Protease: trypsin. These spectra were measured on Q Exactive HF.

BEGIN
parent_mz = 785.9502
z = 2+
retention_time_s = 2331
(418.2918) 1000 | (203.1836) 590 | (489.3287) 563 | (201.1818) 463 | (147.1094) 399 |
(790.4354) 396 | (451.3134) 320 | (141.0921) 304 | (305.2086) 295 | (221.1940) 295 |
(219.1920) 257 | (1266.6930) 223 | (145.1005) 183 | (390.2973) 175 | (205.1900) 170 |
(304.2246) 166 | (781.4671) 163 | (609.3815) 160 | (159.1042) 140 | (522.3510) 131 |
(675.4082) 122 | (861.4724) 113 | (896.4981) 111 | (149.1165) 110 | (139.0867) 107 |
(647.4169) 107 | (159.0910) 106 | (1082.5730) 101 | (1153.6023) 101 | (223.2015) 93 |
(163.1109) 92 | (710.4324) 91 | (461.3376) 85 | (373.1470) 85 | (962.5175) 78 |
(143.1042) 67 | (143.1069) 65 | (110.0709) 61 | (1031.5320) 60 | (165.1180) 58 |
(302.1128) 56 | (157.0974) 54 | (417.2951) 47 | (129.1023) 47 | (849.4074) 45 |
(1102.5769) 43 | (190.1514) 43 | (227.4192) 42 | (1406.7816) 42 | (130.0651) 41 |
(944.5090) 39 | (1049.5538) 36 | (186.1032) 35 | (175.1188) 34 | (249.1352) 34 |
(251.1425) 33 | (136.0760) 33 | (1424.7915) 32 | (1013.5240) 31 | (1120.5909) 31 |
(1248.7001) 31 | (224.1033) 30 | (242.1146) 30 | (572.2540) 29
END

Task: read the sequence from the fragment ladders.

The precursor ion (m/z 785.9502, charge 2+) has a neutral mass of 1569.886 Da.

y series, C-terminal residue first, counted from water plus a proton (19.018):
y1 451.3134: +432.2956 = K(+304.21)
y2 522.3510: +71.0376 = A
y3 609.3815: +87.0305 = S
y4 710.4324: +101.0509 = T
y5 781.4671: +71.0347 = A
y6 896.4981: +115.0310 = D
y7 1082.5730: +186.0749 = W
y8 1153.6023: +71.0293 = A
How far from the last y ion to MH+? 417.29 = L/I with the terminal +304.21

b ladder from the N-terminus, baseline proton = 1.007:
b1 418.2918: +417.2845 = L/I with the terminal +304.21
b2 489.3287: +71.0369 = A
b3 675.4082: +186.0795 = W
b4 790.4354: +115.0272 = D
b5 861.4724: +71.0370 = A
b6 962.5175: +101.0451 = T
b7 1049.5538: +87.0363 = S
b8 1120.5909: +71.0371 = A
The gap from the last b ion to the whole peptide (MH+, less water) is 432.29, which corresponds to K(+304.21)

The peptide matched here is [iTRAQ8plex]-LAWDATSAK[iTRAQ8plex]; its mass is calculated as 1569.898 Da. The mass differences alone cannot distinguish L from I.

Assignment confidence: 0.99
Interpreted peaks: 418.2918 b1, 489.3287 b2, 790.4354 b4, 451.3134 y1, 305.2086 whole tag, 390.2973 a1, 781.4671 y5, 609.3815 y3, 522.3510 y2, 675.4082 b3, 861.4724 b5, 896.4981 y6, 647.4169 a3, 159.0910 Imm-W, 1082.5730 y7, 1153.6023 y8, 710.4324 y4, 461.3376 a2, 373.1470 AWD internal, 962.5175 b6, 1031.5320 b7-H2O, 302.1128 WD internal, 1102.5769 b8-H2O, 944.5090 b6-H2O, 1049.5538 b7, 1120.5909 b8